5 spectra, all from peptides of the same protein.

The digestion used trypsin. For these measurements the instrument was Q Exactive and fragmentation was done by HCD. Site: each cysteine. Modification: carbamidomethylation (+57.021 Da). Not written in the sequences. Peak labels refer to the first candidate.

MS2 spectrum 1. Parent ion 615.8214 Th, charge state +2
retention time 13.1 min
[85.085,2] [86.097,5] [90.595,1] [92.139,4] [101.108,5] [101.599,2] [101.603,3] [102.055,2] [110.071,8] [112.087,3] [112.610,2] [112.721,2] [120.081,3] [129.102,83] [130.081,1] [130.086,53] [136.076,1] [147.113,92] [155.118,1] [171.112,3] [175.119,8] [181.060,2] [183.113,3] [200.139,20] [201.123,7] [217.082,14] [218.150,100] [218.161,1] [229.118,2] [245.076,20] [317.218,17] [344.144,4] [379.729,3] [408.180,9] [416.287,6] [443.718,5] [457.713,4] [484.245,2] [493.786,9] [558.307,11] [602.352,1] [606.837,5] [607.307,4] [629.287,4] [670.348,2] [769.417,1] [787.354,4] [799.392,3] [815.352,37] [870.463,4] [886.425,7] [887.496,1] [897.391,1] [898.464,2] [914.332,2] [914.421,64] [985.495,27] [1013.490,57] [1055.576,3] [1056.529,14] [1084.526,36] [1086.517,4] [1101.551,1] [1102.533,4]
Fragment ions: y1 at 147.113; y2 at 218.150; y3 at 317.218; y4 at 416.287; y6 at 602.352; y7(2+) at 379.729; y8 at 887.496; y9(2+) at 493.786; y10(2+) at 558.307; b2 at 245.076; b3 at 344.144; b5 at 629.287; b7 at 815.352; b7(2+) at 408.180; b8 at 914.421; b8(2+) at 457.713; b9 at 1013.490; b10 at 1084.526; y1-H2O at 129.102; y1-NH3 at 130.086; y2-H2O at 200.139; y2-NH3 at 201.123; y8-NH3 at 870.463; b8-NH3 at 897.391; a2 at 217.082; a7 at 787.354; a8 at 886.425; a9 at 985.495; a10 at 1056.529; parent-NH3(2+) at 607.307; VA internal at 171.112; EV internal at 229.118; immonium K at 101.108; immonium E at 102.055; immonium R-NH3 at 112.087
First choice: DEVERGEVVAK
Chance of being right: 99%
Other possibilities: none

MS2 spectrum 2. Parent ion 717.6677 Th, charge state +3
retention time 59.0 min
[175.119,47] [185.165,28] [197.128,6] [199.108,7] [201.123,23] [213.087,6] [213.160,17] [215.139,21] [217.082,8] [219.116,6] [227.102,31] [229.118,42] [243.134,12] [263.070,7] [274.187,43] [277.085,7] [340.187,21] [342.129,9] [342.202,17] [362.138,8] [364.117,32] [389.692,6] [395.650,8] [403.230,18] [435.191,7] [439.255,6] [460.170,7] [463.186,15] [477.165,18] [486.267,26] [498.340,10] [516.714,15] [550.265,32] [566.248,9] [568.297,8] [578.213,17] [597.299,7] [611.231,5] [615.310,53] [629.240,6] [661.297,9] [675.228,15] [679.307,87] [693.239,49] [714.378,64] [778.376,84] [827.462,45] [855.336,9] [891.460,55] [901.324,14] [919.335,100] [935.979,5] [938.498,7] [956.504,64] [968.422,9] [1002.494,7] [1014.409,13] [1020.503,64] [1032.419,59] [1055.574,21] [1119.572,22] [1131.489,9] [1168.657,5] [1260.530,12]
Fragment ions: y1 at 175.119; y2 at 274.187; y3 at 403.230; y4 at 550.265; y5 at 679.307; y6 at 778.376; y6(2+) at 389.692; y7 at 891.460; y8 at 1020.503; y9 at 1119.572; b2 at 217.082; b3 at 364.117; b4 at 463.186; b5 at 578.213; b6 at 693.239; b8 at 919.335; b9 at 1032.419; b10 at 1131.489; b11 at 1260.530; y4-CH4SO at 486.267; y5-CH4SO at 615.310; y5-H2O at 661.297; y6-CH4SO at 714.378; y7-CH4SO at 827.462; y8-CH4SO at 956.504; y8-H2O at 1002.494; y9-CH4SO at 1055.574; y10-CH4SO at 1168.657; b6-CH4SO at 629.240; b6-H2O at 675.228; b8-CH4SO at 855.336; b8-H2O at 901.324; b9-CH4SO at 968.422; b9-H2O at 1014.409; a4 at 435.191; LV-CO internal at 185.165; PE-CO internal at 199.108; VE-CO internal at 201.123; DP internal at 213.087; LV internal at 213.160; EL-CO internal at 215.139; PE internal at 227.102; VE internal at 229.118; EL internal at 243.134; DM[+15.9949] internal at 263.070; EM[+15.9949] internal at 277.085; PEL internal at 340.187; DPE internal at 342.129; ELV internal at 342.202; DM[+15.9949]V internal at 362.138; PELV internal at 439.255; DM[+15.9949]VD internal at 477.165; PELVE internal at 568.297
First choice: TDM[+15.9949]VDDPELVELVEM[+15.9949]EVR
Chance of being right: 99%
Other possibilities: none

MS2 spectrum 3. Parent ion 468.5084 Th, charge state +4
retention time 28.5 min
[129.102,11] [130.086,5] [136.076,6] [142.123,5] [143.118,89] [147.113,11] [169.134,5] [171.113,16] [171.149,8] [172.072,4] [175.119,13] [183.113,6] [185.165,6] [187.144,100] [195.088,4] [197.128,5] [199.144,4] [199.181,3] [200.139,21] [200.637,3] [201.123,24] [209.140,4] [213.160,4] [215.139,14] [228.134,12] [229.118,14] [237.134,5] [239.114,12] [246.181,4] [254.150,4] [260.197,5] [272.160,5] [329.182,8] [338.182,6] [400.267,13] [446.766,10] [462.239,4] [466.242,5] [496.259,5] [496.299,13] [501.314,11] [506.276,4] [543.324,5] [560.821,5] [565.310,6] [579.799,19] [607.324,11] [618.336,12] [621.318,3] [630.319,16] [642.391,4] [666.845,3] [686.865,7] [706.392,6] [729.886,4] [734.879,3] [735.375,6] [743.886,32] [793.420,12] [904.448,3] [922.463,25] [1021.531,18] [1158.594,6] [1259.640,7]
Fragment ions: y1 at 175.119; y3 at 400.267; y3(2+) at 200.637; y4 at 501.314; y6 at 793.420; y7 at 922.463; y8 at 1021.531; y9 at 1158.594; y9(2+) at 579.799; y10 at 1259.640; y10(2+) at 630.319; y11(2+) at 686.865; y12(2+) at 743.886; y12(3+) at 496.259; b2 at 171.113; b3 at 272.160; y7-H2O at 904.448; y12-H2O(2+) at 734.879; y12-NH3(2+) at 735.375; b3-H2O at 254.150; a2 at 143.118; IT-CO internal at 187.144; IT-H2O internal at 197.128; IN-CO internal at 200.139; VE-CO internal at 201.123; HV-CO internal at 209.140; IT internal at 215.139; IN internal at 228.134; VE internal at 229.118; HV internal at 237.134; TH internal at 239.114; TIN internal at 329.182; THV internal at 338.182; NITH internal at 466.242; immonium Y at 136.076
First choice: GITINITHVEYETPKR
Chance of being right: 99%
Other possibilities: none

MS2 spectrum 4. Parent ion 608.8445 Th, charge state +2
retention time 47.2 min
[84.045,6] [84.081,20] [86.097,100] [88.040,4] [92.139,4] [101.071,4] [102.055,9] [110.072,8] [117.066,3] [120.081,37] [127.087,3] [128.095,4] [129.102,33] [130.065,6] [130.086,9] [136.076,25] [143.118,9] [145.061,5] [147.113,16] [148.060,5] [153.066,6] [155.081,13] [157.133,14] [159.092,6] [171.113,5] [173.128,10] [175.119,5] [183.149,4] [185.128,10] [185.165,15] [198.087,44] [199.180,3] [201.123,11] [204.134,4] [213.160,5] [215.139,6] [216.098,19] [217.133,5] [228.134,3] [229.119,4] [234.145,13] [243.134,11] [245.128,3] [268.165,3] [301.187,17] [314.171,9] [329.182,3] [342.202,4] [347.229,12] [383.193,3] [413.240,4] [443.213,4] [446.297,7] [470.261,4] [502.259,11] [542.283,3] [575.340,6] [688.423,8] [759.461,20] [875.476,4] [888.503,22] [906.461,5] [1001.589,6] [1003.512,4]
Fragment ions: y1 at 147.113; y2 at 234.145; y3 at 347.229; y4 at 446.297; y5 at 575.340; y6 at 688.423; y7 at 759.461; y8 at 888.503; y9 at 1001.589; b2 at 145.061; b3 at 216.098; b4 at 329.182; y1-H2O at 129.102; y1-NH3 at 130.086; b3-H2O at 198.087; a2 at 117.066; a4 at 301.187; AL-CO internal at 157.133; LS-CO internal at 173.128; AL internal at 185.128; VL-CO internal at 185.165; LS internal at 201.123; VL internal at 213.160; LE-CO internal at 215.139; EV internal at 229.119; LE internal at 243.134; ALE internal at 314.171; LEV internal at 342.202; ALEV internal at 413.240; EALE internal at 443.213; immonium E-H2O at 84.045; immonium K-NH3 at 84.081; immonium L/I at 86.097; immonium E at 102.055
First choice: GSALEALEVLSK
Chance of being right: 99%
Other possibilities: none

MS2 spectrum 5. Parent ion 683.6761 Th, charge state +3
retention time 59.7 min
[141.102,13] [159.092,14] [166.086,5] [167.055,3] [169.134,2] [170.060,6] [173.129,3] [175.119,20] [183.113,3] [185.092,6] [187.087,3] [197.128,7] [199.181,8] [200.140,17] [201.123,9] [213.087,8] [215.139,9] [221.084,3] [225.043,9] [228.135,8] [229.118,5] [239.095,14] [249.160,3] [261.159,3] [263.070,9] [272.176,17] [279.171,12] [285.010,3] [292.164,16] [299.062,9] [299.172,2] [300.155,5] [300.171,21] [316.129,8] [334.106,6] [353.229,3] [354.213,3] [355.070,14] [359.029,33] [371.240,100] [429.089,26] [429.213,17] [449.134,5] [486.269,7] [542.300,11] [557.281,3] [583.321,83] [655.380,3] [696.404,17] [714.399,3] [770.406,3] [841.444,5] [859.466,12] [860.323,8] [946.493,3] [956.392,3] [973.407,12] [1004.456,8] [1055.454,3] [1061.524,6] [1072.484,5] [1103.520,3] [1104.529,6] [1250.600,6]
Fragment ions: y1 at 175.119; y3 at 371.240; y4 at 486.269; y5 at 583.321; y5(2+) at 292.164; y6 at 696.404; y7 at 859.466; y8 at 946.493; y9 at 1061.524; b2 at 300.171; b3 at 429.213; b4 at 542.300; b5 at 655.380; b6 at 770.406; b7 at 841.444; y3-H2O at 353.229; y3-NH3 at 354.213; a2 at 272.176; PV-CO internal at 169.134; PD-CO internal at 185.092; PV internal at 197.128; ID-CO internal at 201.123; PD internal at 213.087; ID internal at 229.118; M[+15.9949]D internal at 263.070; IDA internal at 300.155; WE internal at 316.129; DAM[+15.9949] internal at 334.106; DAM[+15.9949]D internal at 449.134; immonium W at 159.092
First choice: IWELIDAM[+15.9949]DSYIPDPVR
Chance of being right: 99%
Other possibilities: none

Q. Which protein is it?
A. Elongation factor Tu (tuf, B5Y989, Coprothermobacter proteolyticus).

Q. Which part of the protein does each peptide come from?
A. GITINITHVEYETPKR (60-75), TDMVDDPELVELVEMEVR (138-155), GSALEALEVLSK (173-184), IWELIDAMDSYIPDPVR (199-215), DEVERGEVVAK (296-306).

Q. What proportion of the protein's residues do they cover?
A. 74 of 405 residues (18%).